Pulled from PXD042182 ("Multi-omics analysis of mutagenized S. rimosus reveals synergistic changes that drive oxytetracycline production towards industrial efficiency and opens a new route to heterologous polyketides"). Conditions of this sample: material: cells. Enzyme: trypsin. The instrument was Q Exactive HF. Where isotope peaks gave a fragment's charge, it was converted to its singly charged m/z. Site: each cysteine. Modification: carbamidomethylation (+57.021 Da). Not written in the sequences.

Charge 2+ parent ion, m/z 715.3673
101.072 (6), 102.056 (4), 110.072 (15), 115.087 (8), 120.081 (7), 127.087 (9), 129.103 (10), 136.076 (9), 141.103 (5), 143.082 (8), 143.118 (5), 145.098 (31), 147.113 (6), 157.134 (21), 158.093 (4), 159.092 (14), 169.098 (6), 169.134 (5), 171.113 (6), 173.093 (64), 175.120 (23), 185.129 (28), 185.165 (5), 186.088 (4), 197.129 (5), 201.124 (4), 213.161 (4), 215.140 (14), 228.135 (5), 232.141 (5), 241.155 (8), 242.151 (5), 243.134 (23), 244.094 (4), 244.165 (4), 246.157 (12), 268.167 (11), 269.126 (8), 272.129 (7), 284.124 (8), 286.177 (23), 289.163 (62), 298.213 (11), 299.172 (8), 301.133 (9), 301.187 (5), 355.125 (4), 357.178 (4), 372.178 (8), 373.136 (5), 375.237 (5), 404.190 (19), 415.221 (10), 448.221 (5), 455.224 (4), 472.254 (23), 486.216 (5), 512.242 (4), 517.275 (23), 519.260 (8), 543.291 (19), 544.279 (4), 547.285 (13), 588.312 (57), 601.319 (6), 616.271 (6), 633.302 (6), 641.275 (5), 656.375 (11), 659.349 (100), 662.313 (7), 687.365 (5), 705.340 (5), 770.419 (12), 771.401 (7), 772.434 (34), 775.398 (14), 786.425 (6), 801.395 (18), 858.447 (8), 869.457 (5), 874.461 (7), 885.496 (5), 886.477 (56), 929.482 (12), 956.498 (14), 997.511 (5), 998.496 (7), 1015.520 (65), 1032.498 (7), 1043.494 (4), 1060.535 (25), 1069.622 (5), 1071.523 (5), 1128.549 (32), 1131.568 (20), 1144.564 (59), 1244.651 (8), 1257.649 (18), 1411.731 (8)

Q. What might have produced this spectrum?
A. TALEENLAALDGGR
Probability correct: 0.99

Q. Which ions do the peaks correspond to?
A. 175.120 = y1 +R, 232.141 = y2 +G, 289.163 = y3 +G, 404.190 = y4 +D, 517.275 = y5 +L, 588.312 = y6 +A, 659.349 = y7 +A, 772.434 = y8 +L, 886.477 = y9 +N, 1015.520 = y10 +E, 1144.564 = y11 +E, 1257.649 = y12 +L, 173.093 = b2 +TA, 286.177 = b3 +L, 415.221 = b4 +E, 158.093 = y1-NH3, 869.457 = y9-NH3, 997.511 = y10-H2O, 998.496 = y10-NH3, 268.167 = b3-H2O, 641.275 = b6-NH3, 145.098 = a2, 115.087 = int AA-CO, 143.082 = int AA, 157.134 = int AL-CO, 185.129 = int AL, 215.140 = int LE-CO, 228.135 = int NL, 243.134 = int LE, 244.094 = int EN, 299.172 = int NLA, 355.125 = int EEN-H2O, 357.178 = int ENL, 372.178 = int LEE, 373.136 = int EEN, 102.056 = imm. E

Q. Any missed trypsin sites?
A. The peptide contains none.

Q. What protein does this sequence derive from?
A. Cystathionine gamma-synthase (metB1, A0ABY3YZB0), residues 63 to 76.